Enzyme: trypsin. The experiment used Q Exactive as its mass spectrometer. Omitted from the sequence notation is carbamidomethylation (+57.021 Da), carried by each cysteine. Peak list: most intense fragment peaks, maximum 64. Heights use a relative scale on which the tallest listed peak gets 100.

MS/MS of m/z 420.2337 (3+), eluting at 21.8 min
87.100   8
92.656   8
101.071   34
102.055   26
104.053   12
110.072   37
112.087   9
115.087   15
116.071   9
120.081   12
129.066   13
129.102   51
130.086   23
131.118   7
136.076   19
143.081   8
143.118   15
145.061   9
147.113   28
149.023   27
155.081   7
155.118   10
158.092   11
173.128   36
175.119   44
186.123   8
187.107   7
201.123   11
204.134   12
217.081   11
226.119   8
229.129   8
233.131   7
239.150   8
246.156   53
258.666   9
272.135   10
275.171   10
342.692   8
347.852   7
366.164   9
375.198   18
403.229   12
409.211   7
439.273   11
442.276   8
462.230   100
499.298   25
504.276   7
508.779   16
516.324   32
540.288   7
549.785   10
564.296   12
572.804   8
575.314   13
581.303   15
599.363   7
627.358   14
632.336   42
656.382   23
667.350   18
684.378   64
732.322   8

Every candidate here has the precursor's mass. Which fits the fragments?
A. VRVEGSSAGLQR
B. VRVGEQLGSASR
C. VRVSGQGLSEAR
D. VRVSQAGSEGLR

Choice C (VRVSGQGLSEAR). Matched b and y ions per candidate: 1 for A, 1 for B, 12 for C and 3 for D.

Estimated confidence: 99%
Peak assignments:
101.071  immonium Q
102.055  immonium E
112.087  immonium R-NH3
120.081  b(2)-NH3^2
158.092  y(1)-NH3
175.119  y(1)
229.129  y(2)-NH3
239.150  b(2)-NH3
246.156  y(2)
342.692  b(7)^2
375.198  y(3)
409.211  y(8)^2
442.276  b(4)
462.230  y(4)
499.298  b(5)
575.314  y(5)
599.363  a(6)
627.358  b(6)
632.336  y(6)
656.382  a(7)
667.350  b(7)-NH3
684.378  b(7)